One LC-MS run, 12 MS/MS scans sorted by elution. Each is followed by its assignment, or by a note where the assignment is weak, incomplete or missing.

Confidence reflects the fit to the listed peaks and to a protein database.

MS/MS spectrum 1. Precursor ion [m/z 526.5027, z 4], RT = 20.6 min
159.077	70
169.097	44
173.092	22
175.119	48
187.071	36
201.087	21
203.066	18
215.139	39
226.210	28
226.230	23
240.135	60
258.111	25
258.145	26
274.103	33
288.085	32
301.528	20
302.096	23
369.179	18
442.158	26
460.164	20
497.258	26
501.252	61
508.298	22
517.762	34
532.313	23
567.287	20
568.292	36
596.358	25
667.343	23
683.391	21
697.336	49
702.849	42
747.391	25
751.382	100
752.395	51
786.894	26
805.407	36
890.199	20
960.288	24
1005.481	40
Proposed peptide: TGDDAAAPAAEKAESADK[+57.0215]AEK, moderate
Peaks accounted for: {"532.313": "y4", "805.407": "y7", "1005.481": "y9", "567.287": "y10^2", "667.343": "y12^2", "702.849": "y13^2", "751.382": "y14^2", "501.252": "y14^3", "786.894": "y15^2", "159.077": "b2", "274.103": "b3", "460.164": "b5", "258.145": "y2-H2O", "442.158": "b5-H2O", "169.097": "internal AP", "173.092": "internal AE-CO", "187.071": "internal DA", "201.087": "internal AE", "240.135": "internal AAP", "302.096": "internal DDA", "369.179": "internal PAAE"}

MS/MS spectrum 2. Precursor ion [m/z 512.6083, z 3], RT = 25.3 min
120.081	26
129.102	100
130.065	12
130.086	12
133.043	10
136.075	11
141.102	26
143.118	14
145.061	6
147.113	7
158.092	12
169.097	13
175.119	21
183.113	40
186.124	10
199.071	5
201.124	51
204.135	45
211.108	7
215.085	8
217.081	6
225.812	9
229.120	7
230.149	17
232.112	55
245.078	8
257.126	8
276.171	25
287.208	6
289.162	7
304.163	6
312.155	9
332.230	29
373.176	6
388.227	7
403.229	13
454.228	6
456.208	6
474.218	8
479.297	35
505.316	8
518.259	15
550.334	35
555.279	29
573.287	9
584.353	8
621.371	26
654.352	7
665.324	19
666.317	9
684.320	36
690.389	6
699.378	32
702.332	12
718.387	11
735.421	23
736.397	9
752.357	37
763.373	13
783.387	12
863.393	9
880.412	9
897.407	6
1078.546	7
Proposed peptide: EVTKDEVNAAFK[+57.0215]K, moderate
Peaks accounted for: {"147.113": "y1", "332.230": "y2", "479.297": "y3", "550.334": "y4", "621.371": "y5", "735.421": "y6", "1078.546": "y9", "654.352": "y11^2", "229.120": "b2", "573.287": "b5", "702.332": "b6", "129.102": "y1-H2O", "130.086": "y1-NH3", "718.387": "y6-NH3", "211.108": "b2-H2O", "312.155": "b3-H2O", "555.279": "b5-H2O", "684.320": "b6-H2O", "783.387": "b7-H2O", "201.124": "a2", "257.126": "internal NAA", "474.218": "internal TKDE", "120.081": "imm F"}

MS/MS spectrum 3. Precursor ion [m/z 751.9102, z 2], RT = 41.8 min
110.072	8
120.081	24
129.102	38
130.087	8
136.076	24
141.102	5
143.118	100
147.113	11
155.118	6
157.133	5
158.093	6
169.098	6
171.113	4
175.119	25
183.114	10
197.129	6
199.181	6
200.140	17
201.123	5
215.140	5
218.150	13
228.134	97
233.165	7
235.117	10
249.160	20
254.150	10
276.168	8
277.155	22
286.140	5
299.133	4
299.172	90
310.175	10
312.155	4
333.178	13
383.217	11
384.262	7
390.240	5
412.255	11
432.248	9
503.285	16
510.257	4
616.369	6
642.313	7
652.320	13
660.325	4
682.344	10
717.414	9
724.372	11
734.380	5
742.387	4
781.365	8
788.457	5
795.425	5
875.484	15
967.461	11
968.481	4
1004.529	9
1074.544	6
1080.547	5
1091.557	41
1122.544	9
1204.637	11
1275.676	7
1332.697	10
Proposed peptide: [+57.0215]-IGAISESATLAVDAK, high
Peaks accounted for: {"147.113": "y1", "218.150": "y2", "333.178": "y3", "432.248": "y4", "503.285": "y5", "616.369": "y6", "717.414": "y7", "788.457": "y8", "875.484": "y9", "1004.529": "y10", "1091.557": "y11", "1204.637": "y12", "1275.676": "y13", "1332.697": "y14", "171.113": "b1", "228.134": "b2", "299.172": "b3", "412.255": "b4", "129.102": "y1-H2O", "130.087": "y1-NH3", "201.123": "y2-NH3", "1074.544": "y11-NH3", "143.118": "a1", "200.140": "a2", "384.262": "a4", "197.129": "internal TL-H2O", "215.140": "internal TL", "286.140": "internal AVD"}

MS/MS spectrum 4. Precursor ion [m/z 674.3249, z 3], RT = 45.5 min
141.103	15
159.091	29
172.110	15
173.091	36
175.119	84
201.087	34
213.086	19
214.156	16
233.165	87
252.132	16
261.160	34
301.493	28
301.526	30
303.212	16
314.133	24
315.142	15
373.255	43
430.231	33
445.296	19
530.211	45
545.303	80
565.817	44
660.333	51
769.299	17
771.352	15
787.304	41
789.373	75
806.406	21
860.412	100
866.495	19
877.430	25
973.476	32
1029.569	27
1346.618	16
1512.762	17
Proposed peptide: FLPDTTDEQLAEDGDVVR at M+1, high
Peaks accounted for: {"175.119": "y1", "373.255": "y3", "545.303": "y5", "660.333": "y6", "789.373": "y7", "860.412": "y8", "261.160": "b2", "771.352": "y7-H2O", "233.165": "a2", "173.091": "internal AE-CO", "201.087": "internal AE", "213.086": "internal PD", "314.133": "internal PDT", "530.211": "internal PDTTD"}

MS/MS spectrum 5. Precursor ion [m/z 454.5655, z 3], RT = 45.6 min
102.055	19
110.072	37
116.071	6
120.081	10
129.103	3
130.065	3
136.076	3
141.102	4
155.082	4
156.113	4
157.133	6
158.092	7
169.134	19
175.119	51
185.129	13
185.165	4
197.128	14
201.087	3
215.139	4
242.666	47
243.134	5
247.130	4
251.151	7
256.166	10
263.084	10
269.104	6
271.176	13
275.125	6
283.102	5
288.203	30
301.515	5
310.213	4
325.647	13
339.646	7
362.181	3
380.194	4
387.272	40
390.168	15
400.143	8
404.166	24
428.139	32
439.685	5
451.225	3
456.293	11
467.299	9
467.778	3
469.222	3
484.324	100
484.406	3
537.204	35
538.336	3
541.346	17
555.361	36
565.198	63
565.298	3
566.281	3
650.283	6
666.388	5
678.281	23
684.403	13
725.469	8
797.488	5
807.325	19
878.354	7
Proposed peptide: C[+39.9949]FHHLEAPVLR, moderate
Peaks accounted for: {"175.119": "y1", "288.203": "y2", "387.272": "y3", "484.324": "y4", "242.666": "y4^2", "555.361": "y5", "684.403": "y6", "797.488": "y7", "467.778": "y8^2", "428.139": "b3", "565.198": "b4", "283.102": "b4^2", "678.281": "b5", "339.646": "b5^2", "807.325": "b6", "404.166": "b6^2", "878.354": "b7", "439.685": "b7^2", "158.092": "y1-NH3", "271.176": "y2-NH3", "467.299": "y4-NH3", "538.336": "y5-NH3", "666.388": "y6-H2O", "263.084": "a2", "400.143": "a3", "537.204": "a4", "650.283": "a5", "169.134": "internal PV-CO", "197.128": "internal PV", "201.087": "internal EA", "215.139": "internal LE-CO", "243.134": "internal LE", "247.130": "internal HH-CO", "251.151": "internal HL", "275.125": "internal HH", "310.213": "internal PVL", "362.181": "internal HLE-H2O", "380.194": "internal HLE", "102.055": "imm E", "110.072": "imm H", "120.081": "imm F"}

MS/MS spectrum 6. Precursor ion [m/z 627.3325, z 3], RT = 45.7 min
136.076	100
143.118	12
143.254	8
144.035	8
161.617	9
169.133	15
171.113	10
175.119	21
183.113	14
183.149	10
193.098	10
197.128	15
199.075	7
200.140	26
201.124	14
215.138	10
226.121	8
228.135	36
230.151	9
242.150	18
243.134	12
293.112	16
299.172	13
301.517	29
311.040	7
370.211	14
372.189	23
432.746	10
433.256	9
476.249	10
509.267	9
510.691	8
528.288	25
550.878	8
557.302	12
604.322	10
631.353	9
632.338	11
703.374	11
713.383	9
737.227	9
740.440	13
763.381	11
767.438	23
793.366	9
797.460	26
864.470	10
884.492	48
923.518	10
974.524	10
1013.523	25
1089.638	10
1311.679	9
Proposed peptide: VQAAVYAYESGLVRPGAQ at M+1, very high
Peaks accounted for: {"372.189": "y4", "528.288": "y5", "740.440": "y7", "797.460": "y8", "884.492": "y9", "1013.523": "y10", "228.135": "b2", "299.172": "b3", "370.211": "b4", "632.338": "b6", "703.374": "b7", "200.140": "a2", "143.118": "internal AV-CO", "171.113": "internal AV", "226.121": "internal PGA", "242.150": "internal AAV", "293.112": "internal YE", "136.076": "imm Y"}

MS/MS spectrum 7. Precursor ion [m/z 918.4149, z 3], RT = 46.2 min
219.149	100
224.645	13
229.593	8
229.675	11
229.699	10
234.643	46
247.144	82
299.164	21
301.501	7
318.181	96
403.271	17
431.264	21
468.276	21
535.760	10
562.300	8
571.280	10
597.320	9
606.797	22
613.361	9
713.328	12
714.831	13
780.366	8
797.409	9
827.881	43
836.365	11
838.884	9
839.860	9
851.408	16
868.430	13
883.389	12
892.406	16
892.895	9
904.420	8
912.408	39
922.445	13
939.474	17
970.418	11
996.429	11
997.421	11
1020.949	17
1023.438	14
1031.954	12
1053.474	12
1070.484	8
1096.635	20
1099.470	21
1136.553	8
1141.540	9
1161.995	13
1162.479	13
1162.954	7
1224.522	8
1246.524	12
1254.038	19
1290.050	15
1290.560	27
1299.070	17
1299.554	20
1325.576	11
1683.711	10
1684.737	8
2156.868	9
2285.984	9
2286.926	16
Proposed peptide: FVALMEAGEEPESEAAMAAAEEHRR, carrying a sodium ion in place of a proton (+21.982 Da) at an undetermined site, high
Peaks accounted for: {"468.276": "y3", "234.643": "y3^2", "597.320": "y4", "299.164": "y4^2", "797.409": "y6", "868.430": "y7", "939.474": "y8", "535.760": "y9^2", "1141.540": "y10", "571.280": "y10^2", "606.797": "y11^2", "714.831": "y13^2", "827.881": "y15^2", "892.406": "y16^2", "996.429": "y18^2", "1031.954": "y19^2", "1161.995": "y21^2", "1254.038": "y23^2", "836.365": "y23^3", "247.144": "b2", "318.181": "b3", "431.264": "b4", "562.300": "b5", "970.418": "b9", "1099.470": "b10", "1325.576": "b12", "1683.711": "b16", "2285.984": "b22", "1290.050": "b24^2", "780.366": "y6-NH3", "851.408": "y7-NH3", "922.445": "y8-NH3", "1053.474": "y9-NH3", "883.389": "y16-H2O^2", "1023.438": "y19-NH3^2", "219.149": "a2", "403.271": "a4", "912.408": "precursor-H2O^3", "1290.560": "b24^2 M+1"}

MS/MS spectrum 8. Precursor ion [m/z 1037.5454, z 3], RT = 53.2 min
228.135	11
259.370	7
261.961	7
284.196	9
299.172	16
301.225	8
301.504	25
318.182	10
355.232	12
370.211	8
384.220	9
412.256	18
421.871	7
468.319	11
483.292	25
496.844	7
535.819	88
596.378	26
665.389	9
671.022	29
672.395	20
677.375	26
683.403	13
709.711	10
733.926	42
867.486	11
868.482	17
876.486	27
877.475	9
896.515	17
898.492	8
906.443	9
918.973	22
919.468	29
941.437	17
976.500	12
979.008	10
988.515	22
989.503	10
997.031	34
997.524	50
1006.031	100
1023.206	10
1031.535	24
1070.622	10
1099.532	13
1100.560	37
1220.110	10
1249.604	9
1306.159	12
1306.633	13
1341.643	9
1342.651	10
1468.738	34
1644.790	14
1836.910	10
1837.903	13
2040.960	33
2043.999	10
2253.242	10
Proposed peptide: LAVQALSSQSN[+0.9840]GSDREIPADRLEVAVLDR, high
Peaks accounted for: {"672.395": "y6", "1070.622": "y9", "535.819": "y9^2", "677.375": "y12^2", "733.926": "y13^2", "876.486": "y15^2", "1006.031": "y18^2", "284.196": "b3", "412.256": "b4", "483.292": "b5", "596.378": "b6", "683.403": "b7", "898.492": "b9", "1100.560": "b11", "1644.790": "b16", "2040.960": "b20", "1220.110": "b23^2", "1468.738": "b28^2", "896.515": "y8-H2O", "867.486": "y15-H2O^2", "997.031": "y18-H2O^2", "997.524": "y18-NH3^2", "1249.604": "y23-NH3^2", "1306.159": "y24-NH3^2", "665.389": "b7-H2O", "1341.643": "b14-H2O", "1836.910": "b18-H2O", "1837.903": "b18-NH3", "918.973": "b18-H2O^2", "919.468": "b18-NH3^2", "1031.535": "precursor-H2O^3", "228.135": "internal VQ", "299.172": "internal AVQ", "370.211": "internal AVQA", "1342.651": "b14-H2O M+1"}

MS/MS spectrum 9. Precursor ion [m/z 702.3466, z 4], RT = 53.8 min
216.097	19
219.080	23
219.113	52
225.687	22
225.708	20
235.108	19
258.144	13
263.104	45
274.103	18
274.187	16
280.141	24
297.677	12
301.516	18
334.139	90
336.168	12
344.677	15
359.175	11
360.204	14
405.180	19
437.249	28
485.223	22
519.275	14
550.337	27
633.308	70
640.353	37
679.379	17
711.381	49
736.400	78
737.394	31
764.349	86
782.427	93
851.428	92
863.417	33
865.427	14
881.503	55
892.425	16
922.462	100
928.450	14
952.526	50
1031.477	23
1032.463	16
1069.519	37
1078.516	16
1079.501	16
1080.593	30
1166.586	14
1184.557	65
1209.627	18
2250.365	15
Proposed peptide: AAHPAANMVSAGMSADLEQAVAAGATHVR at M+2, very high
Peaks accounted for: {"274.187": "y2", "640.353": "y6", "711.381": "y7", "782.427": "y8", "881.503": "y9", "952.526": "y10", "1080.593": "y11", "1209.627": "y12", "892.425": "y18^2", "280.141": "b3", "519.275": "b6", "633.308": "b7", "764.349": "b8", "863.417": "b9", "1078.516": "b12", "216.097": "internal SAG", "258.144": "internal VSA", "274.103": "internal SAD"}

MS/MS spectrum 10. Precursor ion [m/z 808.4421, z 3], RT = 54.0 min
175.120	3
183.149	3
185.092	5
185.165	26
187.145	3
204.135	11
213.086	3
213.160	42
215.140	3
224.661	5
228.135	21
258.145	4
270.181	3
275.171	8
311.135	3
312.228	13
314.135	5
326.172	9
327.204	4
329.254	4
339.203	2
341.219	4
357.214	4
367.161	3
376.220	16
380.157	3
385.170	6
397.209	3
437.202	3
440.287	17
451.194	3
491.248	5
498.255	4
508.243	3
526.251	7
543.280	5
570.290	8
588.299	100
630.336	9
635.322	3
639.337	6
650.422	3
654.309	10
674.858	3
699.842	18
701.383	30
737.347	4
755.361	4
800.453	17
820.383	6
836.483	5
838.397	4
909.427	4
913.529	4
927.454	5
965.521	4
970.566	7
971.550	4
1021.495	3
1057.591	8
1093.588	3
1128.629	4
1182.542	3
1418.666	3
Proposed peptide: unassigned

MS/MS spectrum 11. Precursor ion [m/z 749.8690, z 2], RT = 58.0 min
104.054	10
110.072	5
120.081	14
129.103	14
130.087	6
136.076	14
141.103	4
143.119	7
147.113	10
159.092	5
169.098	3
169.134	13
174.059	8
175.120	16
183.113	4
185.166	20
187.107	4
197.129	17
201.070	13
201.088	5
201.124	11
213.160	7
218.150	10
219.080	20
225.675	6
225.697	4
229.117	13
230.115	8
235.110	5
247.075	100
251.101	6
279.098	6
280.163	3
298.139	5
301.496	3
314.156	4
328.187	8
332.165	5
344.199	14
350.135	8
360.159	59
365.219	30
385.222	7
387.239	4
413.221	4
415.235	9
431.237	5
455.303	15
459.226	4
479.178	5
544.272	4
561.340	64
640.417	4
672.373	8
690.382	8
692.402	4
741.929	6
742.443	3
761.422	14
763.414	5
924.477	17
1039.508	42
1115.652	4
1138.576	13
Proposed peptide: MDLVDYAEPVFAK at M+1, very high
Peaks accounted for: {"147.113": "y1", "218.150": "y2", "365.219": "y3", "561.340": "y5", "690.382": "y6", "761.422": "y7", "924.477": "y8", "1039.508": "y9", "1138.576": "y10", "247.075": "b2", "360.159": "b3", "459.226": "b4", "129.103": "y1-H2O", "130.087": "y1-NH3", "201.124": "y2-NH3", "672.373": "y6-H2O", "219.080": "a2", "332.165": "a3", "169.134": "internal PV-CO", "185.166": "internal LV-CO", "197.129": "internal PV", "201.088": "internal AE", "213.160": "internal LV", "229.117": "internal DL", "235.110": "internal YA", "251.101": "internal DY-CO", "279.098": "internal DY", "298.139": "internal AEP", "328.187": "internal DLV", "344.199": "internal PVF", "350.135": "internal DYA", "415.235": "internal PVFA", "479.178": "internal DYAE", "104.054": "imm M", "120.081": "imm F", "136.076": "imm Y"}

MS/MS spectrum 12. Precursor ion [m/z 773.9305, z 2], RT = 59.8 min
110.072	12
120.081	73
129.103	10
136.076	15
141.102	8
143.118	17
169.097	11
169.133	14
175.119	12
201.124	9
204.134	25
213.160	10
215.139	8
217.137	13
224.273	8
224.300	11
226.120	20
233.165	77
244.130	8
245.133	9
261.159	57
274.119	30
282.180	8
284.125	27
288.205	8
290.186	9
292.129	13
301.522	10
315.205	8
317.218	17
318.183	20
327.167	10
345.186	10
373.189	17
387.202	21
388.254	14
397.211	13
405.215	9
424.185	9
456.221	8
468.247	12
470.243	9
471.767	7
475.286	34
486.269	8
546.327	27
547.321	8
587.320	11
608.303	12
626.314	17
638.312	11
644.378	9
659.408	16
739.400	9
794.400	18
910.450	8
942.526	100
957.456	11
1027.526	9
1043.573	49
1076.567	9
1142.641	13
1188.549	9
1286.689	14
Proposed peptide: not identified

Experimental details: The sample is from Streptomyces peucetius subsp. caesius. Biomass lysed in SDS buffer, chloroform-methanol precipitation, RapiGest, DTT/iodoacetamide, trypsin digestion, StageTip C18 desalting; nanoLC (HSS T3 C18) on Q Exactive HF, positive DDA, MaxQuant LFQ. The protease used was trypsin. Spectra were acquired by HCD fragmentation; the instrument was Q Exactive HF.